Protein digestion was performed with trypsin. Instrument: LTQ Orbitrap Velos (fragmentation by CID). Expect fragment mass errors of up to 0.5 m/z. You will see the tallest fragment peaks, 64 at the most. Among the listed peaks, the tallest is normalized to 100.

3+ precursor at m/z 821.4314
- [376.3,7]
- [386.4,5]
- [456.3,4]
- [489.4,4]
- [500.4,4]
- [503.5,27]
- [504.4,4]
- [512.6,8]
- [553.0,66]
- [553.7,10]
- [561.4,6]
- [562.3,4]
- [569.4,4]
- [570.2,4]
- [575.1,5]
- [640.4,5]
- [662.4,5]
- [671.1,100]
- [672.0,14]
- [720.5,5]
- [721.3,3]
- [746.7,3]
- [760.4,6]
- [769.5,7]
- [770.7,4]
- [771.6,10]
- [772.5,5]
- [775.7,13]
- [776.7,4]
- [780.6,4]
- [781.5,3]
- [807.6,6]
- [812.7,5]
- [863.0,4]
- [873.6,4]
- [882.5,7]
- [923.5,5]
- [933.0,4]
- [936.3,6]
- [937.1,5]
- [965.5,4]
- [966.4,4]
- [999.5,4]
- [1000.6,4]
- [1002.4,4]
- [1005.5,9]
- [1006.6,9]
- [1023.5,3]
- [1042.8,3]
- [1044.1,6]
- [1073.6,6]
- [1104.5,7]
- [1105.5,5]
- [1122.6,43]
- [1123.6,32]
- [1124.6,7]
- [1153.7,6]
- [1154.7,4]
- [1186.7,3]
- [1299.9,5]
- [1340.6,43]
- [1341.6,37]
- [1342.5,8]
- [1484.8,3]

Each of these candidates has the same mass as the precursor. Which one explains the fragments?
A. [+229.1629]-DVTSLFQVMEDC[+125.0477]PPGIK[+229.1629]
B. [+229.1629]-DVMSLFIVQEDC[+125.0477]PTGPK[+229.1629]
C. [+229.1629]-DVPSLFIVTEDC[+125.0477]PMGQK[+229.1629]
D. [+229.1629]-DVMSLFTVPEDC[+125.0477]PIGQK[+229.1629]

Answer: D, [+229.1629]-DVMSLFTVPEDC[+125.0477]PIGQK[+229.1629].

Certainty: high, 99%
Peak assignments: 671.1 [y9^2]; 553.0 [b8-H2O^2]; 1340.6 [y9]; 1122.6 [b8]; 1341.6 [y9 13C]; 1123.6 [b8 13C]; 503.5 [b7-H2O^2]; 775.7 [b5]; 771.6 [y5]; 1005.5 [b7-H2O]; 512.6 [b7^2]; 376.3 [y1]; 561.4 [y3]; 1044.1 [b16^2]; 772.5 [y5 13C]; 662.4 [b4]; 720.5 [y10^2]; 999.5 [y6]; 776.7 [b5 13C]; 1023.5 [b7]